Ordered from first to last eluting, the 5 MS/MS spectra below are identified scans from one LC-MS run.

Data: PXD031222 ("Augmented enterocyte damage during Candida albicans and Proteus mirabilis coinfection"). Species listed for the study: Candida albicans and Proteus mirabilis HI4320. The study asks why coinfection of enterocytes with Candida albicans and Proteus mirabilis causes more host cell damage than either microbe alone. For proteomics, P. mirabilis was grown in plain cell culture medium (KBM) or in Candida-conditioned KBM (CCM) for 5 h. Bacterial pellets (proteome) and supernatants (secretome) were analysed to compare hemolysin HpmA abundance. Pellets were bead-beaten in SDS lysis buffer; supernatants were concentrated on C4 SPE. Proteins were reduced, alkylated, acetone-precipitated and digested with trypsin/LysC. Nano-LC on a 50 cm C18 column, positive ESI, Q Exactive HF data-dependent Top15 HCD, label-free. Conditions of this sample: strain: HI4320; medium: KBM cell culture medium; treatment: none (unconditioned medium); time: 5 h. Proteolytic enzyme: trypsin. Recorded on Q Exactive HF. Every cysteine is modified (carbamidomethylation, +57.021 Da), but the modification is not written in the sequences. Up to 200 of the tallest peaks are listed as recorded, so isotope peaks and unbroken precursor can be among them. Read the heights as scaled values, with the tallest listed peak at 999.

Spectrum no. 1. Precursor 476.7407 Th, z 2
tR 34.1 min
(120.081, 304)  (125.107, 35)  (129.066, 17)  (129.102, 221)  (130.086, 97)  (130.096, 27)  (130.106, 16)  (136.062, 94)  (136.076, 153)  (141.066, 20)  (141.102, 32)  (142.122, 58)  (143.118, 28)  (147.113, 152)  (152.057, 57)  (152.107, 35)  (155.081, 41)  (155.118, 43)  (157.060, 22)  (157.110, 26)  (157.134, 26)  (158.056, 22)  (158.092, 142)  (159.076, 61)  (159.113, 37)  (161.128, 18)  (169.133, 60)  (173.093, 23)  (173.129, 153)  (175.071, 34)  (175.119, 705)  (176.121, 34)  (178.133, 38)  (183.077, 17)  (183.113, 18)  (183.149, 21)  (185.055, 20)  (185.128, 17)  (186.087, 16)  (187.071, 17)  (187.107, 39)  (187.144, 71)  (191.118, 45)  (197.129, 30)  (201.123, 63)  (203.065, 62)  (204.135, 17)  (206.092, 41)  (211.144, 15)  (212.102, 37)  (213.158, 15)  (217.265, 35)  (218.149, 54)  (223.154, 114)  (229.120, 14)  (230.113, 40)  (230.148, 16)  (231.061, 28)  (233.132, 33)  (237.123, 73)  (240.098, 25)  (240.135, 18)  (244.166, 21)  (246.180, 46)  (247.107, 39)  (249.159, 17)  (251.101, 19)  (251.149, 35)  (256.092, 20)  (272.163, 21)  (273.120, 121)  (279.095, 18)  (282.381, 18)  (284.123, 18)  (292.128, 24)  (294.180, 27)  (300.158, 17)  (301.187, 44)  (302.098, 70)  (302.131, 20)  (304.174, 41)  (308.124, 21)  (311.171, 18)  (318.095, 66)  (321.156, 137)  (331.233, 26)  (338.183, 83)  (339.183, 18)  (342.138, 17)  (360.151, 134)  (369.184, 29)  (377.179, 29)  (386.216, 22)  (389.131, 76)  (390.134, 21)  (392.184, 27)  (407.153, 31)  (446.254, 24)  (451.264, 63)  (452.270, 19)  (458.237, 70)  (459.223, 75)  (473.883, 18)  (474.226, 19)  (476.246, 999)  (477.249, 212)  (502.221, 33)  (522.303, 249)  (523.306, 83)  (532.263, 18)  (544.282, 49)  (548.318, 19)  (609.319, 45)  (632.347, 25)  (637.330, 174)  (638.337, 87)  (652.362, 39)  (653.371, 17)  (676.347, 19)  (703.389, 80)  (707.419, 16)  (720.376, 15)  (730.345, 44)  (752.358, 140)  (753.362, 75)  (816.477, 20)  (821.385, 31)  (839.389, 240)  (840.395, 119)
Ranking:
* LSDDAIYR (very strong, 99%)
Modified residues: none; Elemental formula: C41H65N11O15; Explained intensity: 37%
Marked peaks:
136.076 → imm. Y
157.110 → y1-H2O
158.092 → y1-NH3
173.129 → a2
175.119 → y1
176.121 → y1 isotope
183.113 → b2-H2O
201.123 → b2
300.158 → internal DAI
302.098 → internal DDA
318.095 → internal SDD
321.156 → y2-NH3
338.183 → y2
339.183 → y2 isotope
389.131 → internal SDDA
390.134 → internal SDDA isotope
451.264 → y3
452.270 → y3 isotope
522.303 → y4
523.306 → y4 isotope
637.330 → y5
638.337 → y5 isotope
752.358 → y6
753.362 → y6 isotope
821.385 → y7-H2O
839.389 → y7
840.395 → y7 isotope

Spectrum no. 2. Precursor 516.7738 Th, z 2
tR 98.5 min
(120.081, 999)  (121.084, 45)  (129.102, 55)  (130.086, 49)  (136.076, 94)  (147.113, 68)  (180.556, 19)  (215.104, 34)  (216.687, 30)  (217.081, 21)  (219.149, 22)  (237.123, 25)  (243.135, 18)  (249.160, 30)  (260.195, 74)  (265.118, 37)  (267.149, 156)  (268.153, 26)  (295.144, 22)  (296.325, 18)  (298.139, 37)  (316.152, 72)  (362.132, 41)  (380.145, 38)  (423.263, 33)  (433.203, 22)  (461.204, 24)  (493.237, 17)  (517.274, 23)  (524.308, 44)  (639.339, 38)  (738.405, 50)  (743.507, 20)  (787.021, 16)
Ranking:
* FFVDTYLK (very strong, 99%)
Modified residues: none; Elemental formula: C52H73N9O13; Explained intensity: 89%
Marked peaks:
120.081 → imm. F
121.084 → imm. F isotope
129.102 → y1-H2O
130.086 → y1-NH3
136.076 → imm. Y
147.113 → y1
215.104 → internal VD
217.081 → internal DT
237.123 → internal TY-CO
260.195 → y2
265.118 → internal TY
267.149 → a2
268.153 → a2 isotope
295.144 → b2
298.139 → internal VDT-H2O
316.152 → internal VDT
362.132 → internal DTY-H2O
380.145 → internal DTY
423.263 → y3
524.308 → y4
639.339 → y5
738.405 → y6

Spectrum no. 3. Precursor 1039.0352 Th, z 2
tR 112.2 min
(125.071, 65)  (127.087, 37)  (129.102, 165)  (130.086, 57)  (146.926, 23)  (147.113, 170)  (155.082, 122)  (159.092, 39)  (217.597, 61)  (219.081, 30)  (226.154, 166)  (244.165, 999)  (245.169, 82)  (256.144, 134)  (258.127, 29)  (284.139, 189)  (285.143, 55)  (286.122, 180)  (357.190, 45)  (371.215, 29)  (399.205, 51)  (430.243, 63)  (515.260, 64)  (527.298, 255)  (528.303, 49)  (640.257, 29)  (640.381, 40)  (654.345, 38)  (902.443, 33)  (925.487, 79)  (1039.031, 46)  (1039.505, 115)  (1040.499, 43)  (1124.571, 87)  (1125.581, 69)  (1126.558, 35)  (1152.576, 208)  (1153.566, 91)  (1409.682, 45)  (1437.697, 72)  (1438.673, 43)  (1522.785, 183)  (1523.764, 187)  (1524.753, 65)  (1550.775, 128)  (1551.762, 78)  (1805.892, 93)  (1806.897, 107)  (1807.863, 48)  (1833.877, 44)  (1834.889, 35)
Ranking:
* RAESAPANAGGGLPGMLPWPK (strong, 90%)
Modified residues: none; Elemental formula: C92H145N27O26S; Explained intensity: 72%
Marked peaks:
127.087 → internal PG-CO
129.102 → y1-H2O
130.086 → y1-NH3
147.113 → y1
155.082 → internal PG
159.092 → imm. W
226.154 → y2-H2O
244.165 → y2
245.169 → y2 isotope
256.144 → internal PW-CO
284.139 → internal PW
285.143 → internal PW isotope
286.122 → internal PGM
357.190 → b3
399.205 → internal LPGM
430.243 → y3
515.260 → b5
527.298 → y4
528.303 → y4 isotope
640.381 → y5
925.487 → y8
1039.031 → precursor++
1152.576 → b13
1437.697 → b16
1522.785 → a17
1550.775 → b17
1833.877 → b19
1834.889 → b19 isotope

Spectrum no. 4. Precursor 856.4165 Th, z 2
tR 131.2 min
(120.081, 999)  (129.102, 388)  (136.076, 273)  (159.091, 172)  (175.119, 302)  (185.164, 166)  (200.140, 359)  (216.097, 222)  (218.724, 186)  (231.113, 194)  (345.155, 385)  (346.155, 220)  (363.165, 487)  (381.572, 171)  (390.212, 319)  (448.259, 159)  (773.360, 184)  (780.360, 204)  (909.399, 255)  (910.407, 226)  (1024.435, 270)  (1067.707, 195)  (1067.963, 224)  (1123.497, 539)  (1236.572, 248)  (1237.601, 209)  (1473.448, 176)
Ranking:
* FTNILVDEFQDTNR (very strong, 99%)
Modified residues: none; Elemental formula: C75H114N20O26; Explained intensity: 60%
Marked peaks:
120.081 → imm. F
175.119 → y1
216.097 → internal TN
231.113 → b2-H2O
345.155 → b3-H2O
363.165 → b3
390.212 → y3
780.360 → y6
909.399 → y7
910.407 → y7 isotope
1024.435 → y8
1123.497 → y9
1236.572 → y10

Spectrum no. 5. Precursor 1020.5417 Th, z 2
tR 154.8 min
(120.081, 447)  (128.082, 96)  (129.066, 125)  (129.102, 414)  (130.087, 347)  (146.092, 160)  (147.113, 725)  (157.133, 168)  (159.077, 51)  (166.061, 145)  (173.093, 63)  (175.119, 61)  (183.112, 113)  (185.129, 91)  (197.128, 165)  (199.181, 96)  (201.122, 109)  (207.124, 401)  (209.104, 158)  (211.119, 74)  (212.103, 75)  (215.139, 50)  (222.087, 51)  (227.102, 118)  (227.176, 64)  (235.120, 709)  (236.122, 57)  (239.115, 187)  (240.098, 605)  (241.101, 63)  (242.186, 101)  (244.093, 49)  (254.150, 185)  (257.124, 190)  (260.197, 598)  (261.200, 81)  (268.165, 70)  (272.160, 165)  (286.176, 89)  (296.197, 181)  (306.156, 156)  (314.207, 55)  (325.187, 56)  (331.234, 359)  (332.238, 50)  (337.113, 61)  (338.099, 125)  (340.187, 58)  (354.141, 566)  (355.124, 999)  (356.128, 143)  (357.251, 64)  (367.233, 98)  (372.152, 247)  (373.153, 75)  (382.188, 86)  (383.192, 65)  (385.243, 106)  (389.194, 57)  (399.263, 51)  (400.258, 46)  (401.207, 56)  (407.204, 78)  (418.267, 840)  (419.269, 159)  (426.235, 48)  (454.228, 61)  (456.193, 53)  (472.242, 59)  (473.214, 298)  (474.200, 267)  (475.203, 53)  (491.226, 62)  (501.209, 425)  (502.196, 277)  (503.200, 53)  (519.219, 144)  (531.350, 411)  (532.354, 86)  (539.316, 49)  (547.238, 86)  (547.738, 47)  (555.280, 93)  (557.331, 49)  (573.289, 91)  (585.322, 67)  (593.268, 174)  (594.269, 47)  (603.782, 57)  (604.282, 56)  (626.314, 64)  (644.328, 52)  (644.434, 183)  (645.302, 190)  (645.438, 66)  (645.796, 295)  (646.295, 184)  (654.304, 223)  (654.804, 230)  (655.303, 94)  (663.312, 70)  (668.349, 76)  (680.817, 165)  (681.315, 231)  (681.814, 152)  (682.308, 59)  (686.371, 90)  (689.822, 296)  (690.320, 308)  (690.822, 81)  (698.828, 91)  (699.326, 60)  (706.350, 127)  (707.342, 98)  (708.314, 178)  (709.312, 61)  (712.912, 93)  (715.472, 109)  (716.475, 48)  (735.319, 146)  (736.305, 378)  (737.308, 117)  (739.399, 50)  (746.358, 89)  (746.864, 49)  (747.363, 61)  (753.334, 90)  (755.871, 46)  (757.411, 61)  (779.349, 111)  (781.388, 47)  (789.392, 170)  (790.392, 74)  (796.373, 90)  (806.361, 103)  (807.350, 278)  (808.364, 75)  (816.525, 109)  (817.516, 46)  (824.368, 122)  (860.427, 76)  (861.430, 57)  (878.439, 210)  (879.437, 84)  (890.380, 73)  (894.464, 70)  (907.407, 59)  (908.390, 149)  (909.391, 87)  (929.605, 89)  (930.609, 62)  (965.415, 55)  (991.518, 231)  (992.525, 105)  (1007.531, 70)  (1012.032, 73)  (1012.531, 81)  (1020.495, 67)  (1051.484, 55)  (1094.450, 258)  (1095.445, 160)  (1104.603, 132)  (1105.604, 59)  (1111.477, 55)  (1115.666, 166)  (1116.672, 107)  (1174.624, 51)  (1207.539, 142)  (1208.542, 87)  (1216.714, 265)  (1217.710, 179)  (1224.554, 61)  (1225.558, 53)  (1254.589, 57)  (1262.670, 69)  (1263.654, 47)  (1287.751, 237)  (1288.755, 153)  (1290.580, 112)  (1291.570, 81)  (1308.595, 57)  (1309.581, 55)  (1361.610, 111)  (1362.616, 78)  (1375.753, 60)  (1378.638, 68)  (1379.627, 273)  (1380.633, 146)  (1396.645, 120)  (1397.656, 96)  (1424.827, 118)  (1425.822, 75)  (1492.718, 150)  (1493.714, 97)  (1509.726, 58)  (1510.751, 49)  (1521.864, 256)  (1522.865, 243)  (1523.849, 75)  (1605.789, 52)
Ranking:
* QQDFPHATGELTALLSAIK (very strong, 99%)
Modified residues: none; Elemental formula: C91H146N24O29; Explained intensity: 72%
Marked peaks:
120.081 → imm. F
129.102 → y1-H2O
130.087 → y1-NH3
147.113 → y1
157.133 → internal AL-CO
159.077 → internal TG
173.093 → internal AT
183.112 → internal LS-H2O
185.129 → internal AL
197.128 → internal LT-H2O
199.181 → internal LL-CO
201.122 → internal LS
207.124 → internal PH-CO
209.104 → internal HA
215.139 → internal LT
227.176 → internal LL
235.120 → internal PH
236.122 → internal PH isotope
239.115 → b2-H2O
240.098 → b2-NH3
241.101 → b2-NH3 isotope
242.186 → y2-H2O
244.093 → internal QD
254.150 → internal LSA-H2O
257.124 → b2
260.197 → y2
261.200 → y2 isotope
268.165 → internal LTA-H2O
272.160 → internal LSA
286.176 → internal LTA
306.156 → internal PHA
314.207 → y3-NH3
331.234 → y3
332.238 → y3 isotope
354.141 → b3-H2O
355.124 → b3-NH3
356.128 → b3-NH3 isotope
372.152 → b3
373.153 → b3 isotope
382.188 → internal FPH
385.243 → internal ALLS
399.263 → internal LTAL
400.258 → y4-H2O
407.204 → internal PHAT
418.267 → y4
419.269 → y4 isotope
491.226 → a4
501.209 → b4-H2O
502.196 → b4-NH3
503.200 → b4-NH3 isotope
519.219 → b4
531.350 → y5
532.354 → y5 isotope
547.238 → b10-H2O++
547.738 → b10-H2O++ isotope
593.268 → internal PHATGE
594.269 → internal PHATGE isotope
603.782 → b11-H2O++
604.282 → b11-H2O++ isotope
644.434 → y6
645.438 → y6 isotope
654.304 → b12-H2O++
654.804 → b12-H2O++ isotope
655.303 → b12-H2O++ 2nd isotope
663.312 → b12++
689.822 → b13-H2O++
690.320 → b13-NH3++
690.822 → b13-NH3++ isotope
698.828 → b13++
699.326 → b13++ isotope
712.912 → y14++
715.472 → y7
716.475 → y7 isotope
735.319 → b6-H2O
736.305 → b6-NH3
737.308 → b6-NH3 isotope
746.358 → b14-H2O++
746.864 → b14-H2O++ isotope
747.363 → b14-H2O++ 2nd isotope
753.334 → b6
796.373 → a7
806.361 → b7-H2O
807.350 → b7-NH3
816.525 → y8
824.368 → b7
907.407 → b8-H2O
908.390 → b8-NH3
909.391 → b8-NH3 isotope
929.605 → y9
930.609 → y9 isotope
965.415 → b9-NH3
1012.032 → precursor-NH3++
1012.531 → precursor-NH3++ isotope
1094.450 → b10-NH3
1095.445 → b10-NH3 isotope
1111.477 → b10
1115.666 → y11
1116.672 → y11 isotope
1207.539 → b11-NH3
1208.542 → b11-NH3 isotope
1216.714 → y12
1217.710 → y12 isotope
1224.554 → b11
1225.558 → b11 isotope
1287.751 → y13
1288.755 → y13 isotope
1308.595 → b12-NH3
1378.638 → b13-H2O
1379.627 → b13-NH3
1380.633 → b13-NH3 isotope
1396.645 → b13
1397.656 → b13 isotope
1492.718 → b14-NH3
1493.714 → b14-NH3 isotope
1509.726 → b14
1521.864 → y15
1522.865 → y15 isotope
1605.789 → b15-NH3